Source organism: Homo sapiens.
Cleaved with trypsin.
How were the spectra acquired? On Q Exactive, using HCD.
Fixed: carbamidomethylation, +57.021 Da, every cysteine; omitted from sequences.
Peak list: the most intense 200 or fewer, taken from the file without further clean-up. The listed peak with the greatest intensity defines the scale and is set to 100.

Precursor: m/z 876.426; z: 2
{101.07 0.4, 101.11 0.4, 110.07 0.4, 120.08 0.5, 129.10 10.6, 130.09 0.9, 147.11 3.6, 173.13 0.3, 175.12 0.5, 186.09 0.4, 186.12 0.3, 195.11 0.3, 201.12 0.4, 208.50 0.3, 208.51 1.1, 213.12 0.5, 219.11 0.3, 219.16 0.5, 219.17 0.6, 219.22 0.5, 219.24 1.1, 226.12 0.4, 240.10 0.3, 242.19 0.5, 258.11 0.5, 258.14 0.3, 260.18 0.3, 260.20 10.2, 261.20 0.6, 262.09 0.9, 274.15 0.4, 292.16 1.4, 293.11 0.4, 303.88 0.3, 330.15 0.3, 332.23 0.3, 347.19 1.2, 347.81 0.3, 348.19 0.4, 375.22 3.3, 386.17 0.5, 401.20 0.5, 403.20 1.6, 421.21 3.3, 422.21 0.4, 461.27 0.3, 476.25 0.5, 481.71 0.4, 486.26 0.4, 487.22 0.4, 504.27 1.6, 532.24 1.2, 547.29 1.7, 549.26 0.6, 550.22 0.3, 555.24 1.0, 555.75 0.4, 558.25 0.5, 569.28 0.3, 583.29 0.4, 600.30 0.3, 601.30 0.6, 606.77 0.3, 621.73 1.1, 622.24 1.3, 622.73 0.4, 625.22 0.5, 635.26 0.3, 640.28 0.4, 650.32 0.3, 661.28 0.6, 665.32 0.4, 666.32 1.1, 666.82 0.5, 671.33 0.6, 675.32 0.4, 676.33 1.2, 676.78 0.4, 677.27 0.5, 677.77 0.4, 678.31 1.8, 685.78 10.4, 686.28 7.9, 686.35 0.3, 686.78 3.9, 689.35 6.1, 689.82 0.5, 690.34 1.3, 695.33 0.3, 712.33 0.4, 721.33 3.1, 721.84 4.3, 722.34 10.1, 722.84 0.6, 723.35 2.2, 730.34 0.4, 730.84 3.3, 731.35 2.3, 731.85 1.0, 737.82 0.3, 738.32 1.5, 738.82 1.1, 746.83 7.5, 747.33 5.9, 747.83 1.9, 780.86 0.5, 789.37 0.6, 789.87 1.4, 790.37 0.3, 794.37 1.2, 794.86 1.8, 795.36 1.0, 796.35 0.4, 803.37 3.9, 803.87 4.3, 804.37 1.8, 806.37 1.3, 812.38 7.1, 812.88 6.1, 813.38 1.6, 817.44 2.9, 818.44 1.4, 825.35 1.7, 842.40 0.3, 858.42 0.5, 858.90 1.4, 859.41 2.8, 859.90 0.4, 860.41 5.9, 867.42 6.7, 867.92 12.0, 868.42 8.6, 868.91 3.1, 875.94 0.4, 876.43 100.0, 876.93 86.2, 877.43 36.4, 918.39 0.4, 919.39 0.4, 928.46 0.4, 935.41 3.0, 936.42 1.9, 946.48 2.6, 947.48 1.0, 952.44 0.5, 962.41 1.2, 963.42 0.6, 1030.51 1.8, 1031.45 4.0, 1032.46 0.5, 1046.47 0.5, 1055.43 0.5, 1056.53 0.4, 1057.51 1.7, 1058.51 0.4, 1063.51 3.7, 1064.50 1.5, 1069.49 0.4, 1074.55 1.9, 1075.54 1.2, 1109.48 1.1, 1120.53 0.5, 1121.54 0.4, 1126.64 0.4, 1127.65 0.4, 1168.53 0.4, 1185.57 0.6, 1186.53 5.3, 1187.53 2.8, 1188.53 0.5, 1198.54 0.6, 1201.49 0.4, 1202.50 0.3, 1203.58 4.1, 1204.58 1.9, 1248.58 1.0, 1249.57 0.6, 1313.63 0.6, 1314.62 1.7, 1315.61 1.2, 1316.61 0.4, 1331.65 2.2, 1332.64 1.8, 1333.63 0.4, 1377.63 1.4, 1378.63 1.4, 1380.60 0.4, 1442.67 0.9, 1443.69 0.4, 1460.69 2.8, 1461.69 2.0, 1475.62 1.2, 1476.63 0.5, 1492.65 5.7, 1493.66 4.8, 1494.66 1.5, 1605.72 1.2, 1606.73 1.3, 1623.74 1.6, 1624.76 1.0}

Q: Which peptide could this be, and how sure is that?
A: KYEQEQEKGQEDLK
Confidence in the match: confident

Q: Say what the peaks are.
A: y1 147.11, y2 260.20, y3 375.22, y4 504.27, y6 689.35, y7 817.44, y8 946.48, y9 1074.55, y10 1203.58, y11 1331.65, y11^2+ 666.32, y12 1460.69, y12^2+ 730.84, y13 1623.74, y13^2+ 812.38, b2 292.16, b3 421.21, b4 549.26, b5 678.31, b6 806.37, b7 935.41, b8 1063.51, b9 1120.53, b10 1248.58, b11 1377.63, b12 1492.65, b12^2+ 746.83, b13^2+ 803.37, y1-H2O 129.10, y1-NH3 130.09, y2-H2O 242.19, y4-H2O 486.26, y6-H2O 671.33, y9-H2O 1056.53, y9-NH3 1057.51, y10-H2O 1185.57, y11-H2O 1313.63, y11-NH3 1314.62, y12-H2O 1442.67, y12-H2O^2+ 721.84, y13-NH3 1606.73, y13-NH3^2+ 803.87, b2-H2O 274.15, b3-H2O 403.20, b4-NH3 532.24, b5-NH3 661.28, b7-NH3 918.39, b8-NH3 1046.47, b12-NH3 1475.62, b12-H2O^2+ 737.82, b12-NH3^2+ 738.32, b13-H2O^2+ 794.37, b13-NH3^2+ 794.86, a1 101.11, a5 650.32, prec-H2O^2+ 867.42, prec-NH3^2+ 867.92, prec^2+ 876.43, int. GQ 186.09, int. KG 186.12, int. EQ-H2O 240.10, int. EQ 258.11, int. EK 258.14, int. YE 293.11, int. QEQ 386.17, int. YEQE 550.22, Imm-Q 101.07, y2 isotope 261.20, b3 isotope 422.21, y11^2+ isotope 666.82, y6 isotope 690.34, y12^2+ isotope 731.35, y12^2+ 2nd isotope 731.85, b12-NH3^2+ isotope 738.82, b12^2+ isotope 747.33, b12^2+ 2nd isotope 747.83, b13-NH3^2+ isotope 795.36, y13-NH3^2+ isotope 804.37, y13^2+ isotope 812.88, y13^2+ 2nd isotope 813.38, y7 isotope 818.44, prec-NH3^2+ isotope 868.42, prec-NH3^2+ 2nd isotope 868.91, prec^2+ isotope 876.93, prec^2+ 2nd isotope 877.43, b7-NH3 isotope 919.39, b7 isotope 936.42, y8 isotope 947.48, y9-NH3 isotope 1058.51, b8 isotope 1064.50, y10 isotope 1204.58, y11-NH3 isotope 1315.61, y11-NH3 2nd isotope 1316.61, y11 isotope 1332.64, b11 isotope 1378.63, y12 isotope 1461.69, b12-NH3 isotope 1476.63, b12 isotope 1493.66, b12 2nd isotope 1494.66, y13 isotope 1624.76

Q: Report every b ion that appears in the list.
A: b2, b3, b4, b5, b6, b7, b8, b9, b10, b11, b12 and b13.

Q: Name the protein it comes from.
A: Translation initiation factor IF-2, mitochondrial (MTIF2, P46199), residues 448 to 461.

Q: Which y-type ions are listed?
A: y1, y2, y3, y4, y6, y7, y8, y9, y10, y11, y12 and y13.